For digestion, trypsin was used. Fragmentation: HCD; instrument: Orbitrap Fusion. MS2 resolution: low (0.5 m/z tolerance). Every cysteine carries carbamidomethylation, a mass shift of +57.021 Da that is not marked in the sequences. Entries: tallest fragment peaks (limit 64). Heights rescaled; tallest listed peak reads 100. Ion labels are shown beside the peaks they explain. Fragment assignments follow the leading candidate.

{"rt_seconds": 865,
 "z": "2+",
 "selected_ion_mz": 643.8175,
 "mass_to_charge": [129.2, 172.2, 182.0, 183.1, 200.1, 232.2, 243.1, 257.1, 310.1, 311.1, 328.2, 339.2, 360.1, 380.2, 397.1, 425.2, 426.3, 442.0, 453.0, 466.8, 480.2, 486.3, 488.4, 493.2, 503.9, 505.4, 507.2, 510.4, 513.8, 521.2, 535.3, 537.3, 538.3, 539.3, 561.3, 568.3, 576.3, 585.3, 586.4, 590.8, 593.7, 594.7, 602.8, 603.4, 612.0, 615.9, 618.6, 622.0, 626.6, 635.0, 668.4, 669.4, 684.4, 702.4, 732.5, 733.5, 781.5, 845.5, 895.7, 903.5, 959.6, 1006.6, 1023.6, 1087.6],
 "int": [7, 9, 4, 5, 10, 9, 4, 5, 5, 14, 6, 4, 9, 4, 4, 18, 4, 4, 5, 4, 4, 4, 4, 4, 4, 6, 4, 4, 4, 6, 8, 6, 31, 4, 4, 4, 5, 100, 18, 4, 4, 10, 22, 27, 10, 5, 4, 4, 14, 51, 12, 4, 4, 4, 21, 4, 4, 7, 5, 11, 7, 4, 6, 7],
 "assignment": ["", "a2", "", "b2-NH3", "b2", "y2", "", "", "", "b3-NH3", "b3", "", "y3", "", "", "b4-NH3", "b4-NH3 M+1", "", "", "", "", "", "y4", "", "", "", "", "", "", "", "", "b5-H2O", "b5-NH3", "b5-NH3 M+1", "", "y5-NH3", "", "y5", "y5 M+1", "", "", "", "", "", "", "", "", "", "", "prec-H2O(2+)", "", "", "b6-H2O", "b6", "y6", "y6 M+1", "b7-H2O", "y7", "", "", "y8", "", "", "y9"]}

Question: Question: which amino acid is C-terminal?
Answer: It is arginine (R).

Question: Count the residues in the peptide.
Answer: Number of residues: 11.

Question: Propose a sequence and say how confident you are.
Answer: QAQNLM(ox)PQQGR (99%)

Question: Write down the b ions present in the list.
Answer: b2, b3 and b6.

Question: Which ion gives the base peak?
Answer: Ion y5 is the peak at m/z 585.3: the last 5 residues (PQQGR), charge 1+.